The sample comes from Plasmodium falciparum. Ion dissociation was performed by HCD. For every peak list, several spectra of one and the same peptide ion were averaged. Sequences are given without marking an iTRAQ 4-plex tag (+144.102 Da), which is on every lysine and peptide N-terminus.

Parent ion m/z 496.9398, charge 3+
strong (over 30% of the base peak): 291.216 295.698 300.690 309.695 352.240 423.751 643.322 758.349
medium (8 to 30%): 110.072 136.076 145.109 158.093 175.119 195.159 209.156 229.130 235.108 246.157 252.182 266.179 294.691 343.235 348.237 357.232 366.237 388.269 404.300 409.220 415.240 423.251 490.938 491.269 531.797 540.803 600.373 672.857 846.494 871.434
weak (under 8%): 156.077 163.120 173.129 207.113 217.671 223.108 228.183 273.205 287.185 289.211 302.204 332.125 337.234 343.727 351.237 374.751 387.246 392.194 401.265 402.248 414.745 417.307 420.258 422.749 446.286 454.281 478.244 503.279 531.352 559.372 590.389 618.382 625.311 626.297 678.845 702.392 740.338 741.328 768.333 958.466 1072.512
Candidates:
1. KNSIDFSYAR [99%]
Elemental formula: C61[13C]6H105N17[15N]2O19; Calculated monoisotopic mass: 1487.7976 Da; Bond coverage: 8 of 9; Protein's organism: Plasmodium falciparum
Peak assignments: 136.08 immonium Y | 145.11 cleaved tag | 158.09 y1-NH3+ | 175.12 y1+ | 207.11 int(FS-CO) | 209.16 b1++ | 229.13 y2-NH3+ | 235.11 int(FS) | 246.16 y2+ | 266.18 b2++ | 300.69 b3-H2O++ | 309.70 b3++ | 357.23 b4-H2O++ | 366.24 b4++ | 392.19 y3-NH3+ | 409.22 y3+ | 414.75 b5-H2O++ | 415.24 b5-NH3++ | 417.31 b1+ | 423.75 b5++ | 478.24 y4-H2O+ | 490.94 prec-H2O+++ | 491.27 prec-NH3+++ | 531.35 b2+ | 531.80 b7-H2O++ | 540.80 b7++ | 590.39 a3+ | 600.37 b3-H2O+ | 618.38 b3+ | 625.31 y5-H2O+ | 626.30 y5-NH3+ | 643.32 y5+ | 740.34 y6-H2O+ | 741.33 y6-NH3+ | 758.35 y6+ | 846.49 b5+ | 871.43 y7+ | 958.47 y8+ | 1072.51 y9+